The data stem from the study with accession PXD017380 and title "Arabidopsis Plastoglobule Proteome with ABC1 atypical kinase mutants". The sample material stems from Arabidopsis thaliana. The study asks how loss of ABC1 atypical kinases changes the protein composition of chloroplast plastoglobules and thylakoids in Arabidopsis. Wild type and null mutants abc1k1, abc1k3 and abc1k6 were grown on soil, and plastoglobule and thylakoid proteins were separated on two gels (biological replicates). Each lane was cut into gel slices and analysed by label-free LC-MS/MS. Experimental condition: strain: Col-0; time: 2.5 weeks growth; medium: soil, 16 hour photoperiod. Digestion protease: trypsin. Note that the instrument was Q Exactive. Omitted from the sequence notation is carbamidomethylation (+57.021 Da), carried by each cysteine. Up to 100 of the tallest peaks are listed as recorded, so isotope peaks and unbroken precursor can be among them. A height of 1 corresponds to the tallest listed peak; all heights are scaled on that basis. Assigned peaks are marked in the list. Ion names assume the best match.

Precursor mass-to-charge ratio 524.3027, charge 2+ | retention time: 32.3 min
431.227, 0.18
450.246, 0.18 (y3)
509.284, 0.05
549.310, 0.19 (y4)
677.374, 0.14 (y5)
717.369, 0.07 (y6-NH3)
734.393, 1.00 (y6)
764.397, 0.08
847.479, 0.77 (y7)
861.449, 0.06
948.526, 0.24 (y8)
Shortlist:
  VTLGQVFQR - 0.99
Share of listed intensity explained: 87%
Bond coverage: 6 of 8
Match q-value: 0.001
Cleavage: one end was not made by the enzyme
Residues whose order the peaks leave open: F7-R9